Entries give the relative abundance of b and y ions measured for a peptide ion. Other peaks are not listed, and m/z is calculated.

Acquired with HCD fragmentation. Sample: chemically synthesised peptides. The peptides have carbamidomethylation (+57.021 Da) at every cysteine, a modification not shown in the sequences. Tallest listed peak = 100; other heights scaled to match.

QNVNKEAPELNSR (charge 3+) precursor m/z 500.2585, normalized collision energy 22
m/z 243.109, Int. 4 (b_2)
m/z 245.143, Int. 3 (y_4++)
m/z 262.151, Int. 1 (y_2)
m/z 342.177, Int. 2 (b_3)
m/z 357.182, Int. 2 (b_6++)
m/z 358.190, Int. 100 (y_6++)
m/z 376.194, Int. 11 (y_3)
m/z 392.701, Int. 9 (b_7++)
m/z 393.709, Int. 8 (y_7++)
m/z 441.227, Int. 1 (b_8++)
m/z 489.278, Int. 17 (y_4)
m/z 505.749, Int. 3 (b_9++)
m/z 522.278, Int. 6 (y_9++)
m/z 579.299, Int. 21 (y_10++)
m/z 618.321, Int. 11 (y_5)
m/z 619.312, Int. 1 (b_11++)
m/z 628.833, Int. 22 (y_11++)
m/z 685.855, Int. 8 (y_12++)
m/z 713.358, Int. 1 (b_6)
m/z 715.373, Int. 42 (y_6)
m/z 784.395, Int. 12 (b_7)
m/z 786.410, Int. 4 (y_7)
m/z 915.453, Int. 1 (y_8)

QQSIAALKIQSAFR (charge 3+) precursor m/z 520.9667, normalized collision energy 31
m/z 175.119, Int. 11 (y_1)
m/z 257.124, Int. 6 (b_2)
m/z 322.187, Int. 2 (y_2)
m/z 361.203, Int. 4 (y_6++)
m/z 393.224, Int. 2 (y_3)
m/z 425.251, Int. 30 (y_7++)
m/z 480.257, Int. 28 (y_4)
m/z 481.793, Int. 17 (y_8++)
m/z 517.311, Int. 33 (y_9++)
m/z 552.830, Int. 100 (y_10++)
m/z 608.315, Int. 54 (y_5)
m/z 609.372, Int. 11 (y_11++)
m/z 652.888, Int. 48 (y_12++)
m/z 716.917, Int. 3 (y_13++)
m/z 721.399, Int. 68 (y_6)
m/z 849.494, Int. 20 (y_7)
m/z 962.578, Int. 7 (y_8)
m/z 1104.652, Int. 2 (y_10)

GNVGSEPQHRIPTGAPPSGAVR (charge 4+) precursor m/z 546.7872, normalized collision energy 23
m/z 172.072, Int. 26 (b_2)
m/z 175.119, Int. 1 (y_1)
m/z 201.627, Int. 1 (y_4++)
m/z 271.140, Int. 9 (b_3)
m/z 274.187, Int. 1 (y_2)
m/z 293.669, Int. 4 (y_6++)
m/z 328.162, Int. 1 (b_4)
m/z 342.195, Int. 65 (y_7++)
m/z 345.224, Int. 1 (y_3)
m/z 402.246, Int. 8 (y_4)
m/z 489.278, Int. 15 (y_5)
m/z 501.255, Int. 4 (b_15+++)
m/z 505.275, Int. 1 (y_11++)
m/z 531.757, Int. 1 (b_10++)
m/z 533.606, Int. 3 (b_16+++)
m/z 565.957, Int. 1 (b_17+++)
m/z 586.331, Int. 41 (y_6)
m/z 588.299, Int. 3 (b_11++)
m/z 590.652, Int. 1 (y_17+++)
m/z 594.968, Int. 1 (b_18+++)
m/z 619.662, Int. 4 (y_18+++)
m/z 638.670, Int. 71 (y_19+++)
m/z 639.867, Int. 1 (y_13++)
m/z 641.289, Int. 1 (b_7)
m/z 671.692, Int. 31 (y_20+++)
m/z 683.383, Int. 6 (y_7)
m/z 687.350, Int. 2 (b_13++)
m/z 715.860, Int. 3 (b_14++)
m/z 751.379, Int. 100 (b_15++)
m/z 799.905, Int. 1 (b_16++)
m/z 820.953, Int. 1 (y_16++)
m/z 891.948, Int. 1 (b_18++)
m/z 920.458, Int. 1 (b_19++)
m/z 1009.543, Int. 1 (y_11)
m/z 1175.592, Int. 1 (b_11)

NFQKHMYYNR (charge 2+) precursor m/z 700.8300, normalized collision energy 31
m/z 175.119, Int. 7 (y_1)
m/z 262.119, Int. 16 (b_2)
m/z 390.177, Int. 18 (b_3)
m/z 442.198, Int. 7 (y_6++)
m/z 570.274, Int. 15 (y_8++)
m/z 615.289, Int. 27 (y_4)
m/z 643.809, Int. 9 (y_9++)
m/z 746.329, Int. 49 (y_5)
m/z 883.388, Int. 100 (y_6)
m/z 1011.483, Int. 38 (y_7)
m/z 1139.542, Int. 17 (y_8)

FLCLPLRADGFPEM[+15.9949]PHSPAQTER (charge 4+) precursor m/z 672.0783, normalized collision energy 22
m/z 261.160, Int. 24 (b_2)
m/z 421.190, Int. 15 (b_3)
m/z 465.882, Int. 2 (y_12+++)
m/z 511.754, Int. 2 (y_9++)
m/z 534.274, Int. 3 (b_4)
m/z 543.792, Int. 1 (b_9++)
m/z 585.272, Int. 1 (y_10++)
m/z 631.327, Int. 1 (b_5)
m/z 633.308, Int. 1 (b_16+++)
m/z 645.837, Int. 1 (b_11++)
m/z 647.967, Int. 1 (y_17+++)
m/z 698.320, Int. 9 (y_12++)
m/z 701.358, Int. 3 (y_6)
m/z 718.013, Int. 42 (y_19+++)
m/z 718.348, Int. 51 (b_19+++)
m/z 755.708, Int. 25 (y_20+++)
m/z 788.390, Int. 4 (y_7)
m/z 800.365, Int. 2 (y_14++)
m/z 809.051, Int. 100 (y_21+++)
m/z 846.746, Int. 6 (y_22+++)

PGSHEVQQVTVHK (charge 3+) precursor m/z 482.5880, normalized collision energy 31
m/z 147.113, Int. 57 (y_1)
m/z 155.081, Int. 26 (b_2)
m/z 190.090, Int. 10 (b_4++)
m/z 254.611, Int. 55 (b_5++)
m/z 284.172, Int. 71 (y_2)
m/z 304.145, Int. 52 (b_6++)
m/z 368.175, Int. 100 (b_7++)
m/z 379.172, Int. 21 (b_4)
m/z 383.240, Int. 10 (y_3)
m/z 432.204, Int. 78 (b_8++)
m/z 481.738, Int. 24 (b_9++)
m/z 484.288, Int. 86 (y_4)
m/z 508.215, Int. 60 (b_5)
m/z 583.356, Int. 50 (y_5)
m/z 607.283, Int. 71 (b_6)
m/z 711.415, Int. 56 (y_6)
m/z 735.342, Int. 41 (b_7)
m/z 839.473, Int. 19 (y_7)
m/z 863.401, Int. 18 (b_8)

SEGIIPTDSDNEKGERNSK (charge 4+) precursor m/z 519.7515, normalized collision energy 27
m/z 147.113, Int. 2 (y_1)
m/z 217.082, Int. 25 (b_2)
m/z 274.103, Int. 11 (b_3)
m/z 387.187, Int. 13 (b_4)
m/z 409.728, Int. 1 (y_7++)
m/z 421.869, Int. 1 (y_11+++)
m/z 460.211, Int. 2 (y_12+++)
m/z 493.894, Int. 1 (y_13+++)
m/z 500.271, Int. 5 (b_5)
m/z 526.245, Int. 100 (y_14+++)
m/z 531.270, Int. 2 (y_9++)
m/z 563.939, Int. 26 (y_15+++)
m/z 588.784, Int. 2 (y_10++)
m/z 620.641, Int. 1 (y_17+++)
m/z 632.300, Int. 6 (y_11++)
m/z 689.813, Int. 13 (y_12++)
m/z 740.337, Int. 13 (y_13++)
m/z 788.864, Int. 62 (y_14++)
m/z 845.406, Int. 4 (y_15++)

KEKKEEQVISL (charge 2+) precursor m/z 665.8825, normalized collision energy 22
m/z 132.102, Int. 1 (y_1)
m/z 219.134, Int. 9 (y_2)
m/z 258.145, Int. 2 (b_2)
m/z 332.218, Int. 6 (y_3)
m/z 386.240, Int. 2 (b_3)
m/z 500.277, Int. 13 (b_8++)
m/z 514.335, Int. 2 (b_4)
m/z 556.819, Int. 100 (b_9++)
m/z 559.345, Int. 1 (y_5)
m/z 600.335, Int. 37 (b_10++)
m/z 601.835, Int. 5 (y_10++)
m/z 643.377, Int. 3 (b_5)
m/z 772.420, Int. 2 (b_6)
m/z 900.479, Int. 3 (b_7)
m/z 945.525, Int. 2 (y_8)
m/z 999.547, Int. 13 (b_8)
m/z 1073.620, Int. 4 (y_9)
m/z 1112.631, Int. 8 (b_9)
m/z 1202.663, Int. 3 (y_10)

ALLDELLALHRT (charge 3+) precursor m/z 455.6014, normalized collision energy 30
m/z 120.066, Int. 1 (y_1)
m/z 185.128, Int. 59 (b_2)
m/z 207.116, Int. 2 (y_3++)
m/z 263.658, Int. 3 (y_4++)
m/z 276.167, Int. 20 (y_2)
m/z 298.213, Int. 5 (b_3)
m/z 299.177, Int. 7 (y_5++)
m/z 355.719, Int. 14 (y_6++)
m/z 412.261, Int. 14 (y_7++)
m/z 413.226, Int. 47 (y_3)
m/z 476.782, Int. 15 (y_8++)
m/z 526.310, Int. 48 (y_4)
m/z 534.296, Int. 42 (y_9++)
m/z 542.282, Int. 11 (b_5)
m/z 590.838, Int. 48 (y_10++)
m/z 597.347, Int. 100 (y_5)
m/z 647.380, Int. 3 (y_11++)
m/z 655.366, Int. 6 (b_6)
m/z 710.431, Int. 61 (y_6)
m/z 768.450, Int. 1 (b_7)
m/z 823.515, Int. 16 (y_7)
m/z 952.557, Int. 9 (y_8)
m/z 952.571, Int. 9 (b_9)
m/z 1067.584, Int. 9 (y_9)

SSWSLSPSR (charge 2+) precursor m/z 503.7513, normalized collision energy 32
m/z 175.071, Int. 10 (b_2)
m/z 175.119, Int. 14 (y_1)
m/z 262.151, Int. 1 (y_2)
m/z 359.204, Int. 27 (y_3)
m/z 361.151, Int. 4 (b_3)
m/z 416.719, Int. 3 (y_7++)
m/z 446.236, Int. 62 (y_4)
m/z 448.183, Int. 2 (b_4)
m/z 559.320, Int. 46 (y_5)
m/z 646.352, Int. 100 (y_6)
m/z 832.431, Int. 21 (y_7)
m/z 919.463, Int. 2 (y_8)